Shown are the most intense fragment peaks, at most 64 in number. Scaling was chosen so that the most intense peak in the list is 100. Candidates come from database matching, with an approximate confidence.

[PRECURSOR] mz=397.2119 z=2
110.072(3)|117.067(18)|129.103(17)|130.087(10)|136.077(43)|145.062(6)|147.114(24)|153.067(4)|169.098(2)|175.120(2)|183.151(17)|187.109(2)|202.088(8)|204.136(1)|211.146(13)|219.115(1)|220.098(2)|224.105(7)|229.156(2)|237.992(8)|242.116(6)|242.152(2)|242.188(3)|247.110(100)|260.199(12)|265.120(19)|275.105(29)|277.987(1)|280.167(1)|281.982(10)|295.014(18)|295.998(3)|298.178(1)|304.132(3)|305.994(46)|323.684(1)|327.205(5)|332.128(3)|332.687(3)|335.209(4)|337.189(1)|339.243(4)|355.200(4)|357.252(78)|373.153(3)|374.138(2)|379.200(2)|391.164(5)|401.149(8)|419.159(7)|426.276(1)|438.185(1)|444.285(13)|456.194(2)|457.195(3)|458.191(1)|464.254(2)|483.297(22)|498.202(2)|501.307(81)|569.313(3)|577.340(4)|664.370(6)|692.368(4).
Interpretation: EYGSPLK
ID confidence: 99%
Theoretical neutral mass: 792.4018 Da; Intensity explained: 63%; Bonds covered: 6 of 6; Observed mass: 792.409 Da; Order not fixed by the main ion series: none
Labelled peaks: internal-GS-CO 117.07, y1-H2O 129.10, y1-NH3 130.09, Y immonium 136.08, internal-GS 145.06, y1 147.11, internal-PL-CO 183.15, internal-PL 211.15, internal-GSP-H2O 224.11, internal-GSP 242.12, y5-H2O++ 242.15, y2-H2O 242.19, y2 260.20, a2 265.12, b2-H2O 275.11, internal-SPL-H2O 280.17, internal-SPL 298.18, y6-H2O++ 323.68, b3-H2O 332.13, y6++ 332.69, y3-H2O 339.24, internal-GSPL 355.20, y3 357.25, b4-H2O 419.16, y4-H2O 426.28, y4 444.29, y5-H2O 483.30, y5 501.31, y6 664.37

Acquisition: The sample originates from Homo sapiens. Digested with trypsin. The technique used to fragment the peptides was HCD.